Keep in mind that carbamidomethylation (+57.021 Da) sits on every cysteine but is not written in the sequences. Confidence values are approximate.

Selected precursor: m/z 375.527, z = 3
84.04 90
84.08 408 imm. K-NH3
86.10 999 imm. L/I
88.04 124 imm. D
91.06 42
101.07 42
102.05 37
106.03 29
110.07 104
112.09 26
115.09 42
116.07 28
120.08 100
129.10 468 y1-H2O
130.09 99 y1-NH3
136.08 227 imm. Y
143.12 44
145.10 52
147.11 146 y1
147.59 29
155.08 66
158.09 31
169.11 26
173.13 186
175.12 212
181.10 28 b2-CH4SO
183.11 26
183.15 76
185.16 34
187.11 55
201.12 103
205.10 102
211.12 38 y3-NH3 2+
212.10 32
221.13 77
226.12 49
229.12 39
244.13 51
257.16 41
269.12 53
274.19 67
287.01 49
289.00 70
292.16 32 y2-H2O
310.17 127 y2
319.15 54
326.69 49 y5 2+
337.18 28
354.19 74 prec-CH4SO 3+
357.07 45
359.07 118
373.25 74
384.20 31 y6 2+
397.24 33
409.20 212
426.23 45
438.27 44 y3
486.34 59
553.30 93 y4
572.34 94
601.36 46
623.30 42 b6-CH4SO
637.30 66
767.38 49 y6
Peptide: M(ox)PLDVDKYK
Confidence: 0.99
Mods: oxidation on M1; Monoisotopic mass: 1123.5583 Da; Cleavages seen: 6 of 8; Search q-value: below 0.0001; Taxon: Phaeodactylum tricornutum; Precursor neutral mass: 1123.559 Da; Order not shown by the fragments: M1-L3

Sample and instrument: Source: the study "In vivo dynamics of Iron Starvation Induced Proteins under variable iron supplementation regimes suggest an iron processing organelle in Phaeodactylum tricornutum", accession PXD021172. The specimen is from Phaeodactylum tricornutum. The sample: material: cells. The digesting enzyme was trypsin. Acquisition was done on Q Exactive Plus.